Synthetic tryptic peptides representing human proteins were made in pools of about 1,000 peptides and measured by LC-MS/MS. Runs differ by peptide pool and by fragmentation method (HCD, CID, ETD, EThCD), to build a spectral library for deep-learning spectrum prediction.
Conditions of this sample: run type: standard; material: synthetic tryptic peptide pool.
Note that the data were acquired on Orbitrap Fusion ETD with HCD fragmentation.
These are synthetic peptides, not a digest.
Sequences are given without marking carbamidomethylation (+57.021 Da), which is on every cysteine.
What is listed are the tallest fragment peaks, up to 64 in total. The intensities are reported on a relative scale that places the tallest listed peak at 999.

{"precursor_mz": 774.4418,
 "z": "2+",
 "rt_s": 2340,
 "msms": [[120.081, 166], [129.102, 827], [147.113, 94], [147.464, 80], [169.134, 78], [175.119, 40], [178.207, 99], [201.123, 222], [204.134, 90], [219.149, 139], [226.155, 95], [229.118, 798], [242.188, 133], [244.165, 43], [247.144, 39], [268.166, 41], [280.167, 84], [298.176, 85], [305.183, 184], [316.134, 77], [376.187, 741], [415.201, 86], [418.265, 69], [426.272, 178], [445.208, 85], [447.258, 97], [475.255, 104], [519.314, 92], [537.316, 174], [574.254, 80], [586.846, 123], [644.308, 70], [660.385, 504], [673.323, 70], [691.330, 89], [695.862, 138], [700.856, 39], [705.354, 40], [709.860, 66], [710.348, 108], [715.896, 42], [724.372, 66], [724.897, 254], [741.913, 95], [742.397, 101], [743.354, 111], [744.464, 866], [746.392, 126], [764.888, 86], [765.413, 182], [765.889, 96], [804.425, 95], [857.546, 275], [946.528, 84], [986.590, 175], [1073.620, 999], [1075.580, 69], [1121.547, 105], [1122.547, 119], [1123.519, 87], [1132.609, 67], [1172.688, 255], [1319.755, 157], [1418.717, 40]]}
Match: VEFVSELPKTITGK
Certainty: 99%
Lower-ranked matches: none
Mods: none; Calculated monoisotopic mass: 1546.8607 Da; Intensity explained: 71%; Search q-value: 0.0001; Measured neutral mass: 1546.869 Da; Residues the ladder does not order: P8-K9
Interpreted peaks:
Imm-F: 120.081
y1-H2O: 129.102
y1: 147.113
a2: 201.123
y2: 204.134
FV-CO internal: 219.149
PK internal: 226.155
b2: 229.118
FV internal: 247.144
y3: 305.183
b3: 376.187
y4: 418.265
a4: 447.258
b4: 475.255
y5: 519.314
y10++: 537.316
y11++: 586.846
y12++: 660.385
b6-H2O: 673.323
b6: 691.330
y13-H2O++: 715.896
y13++: 724.897
y7: 744.464
y8: 857.546
y9: 986.590
y10: 1073.620
y11: 1172.688
y12: 1319.755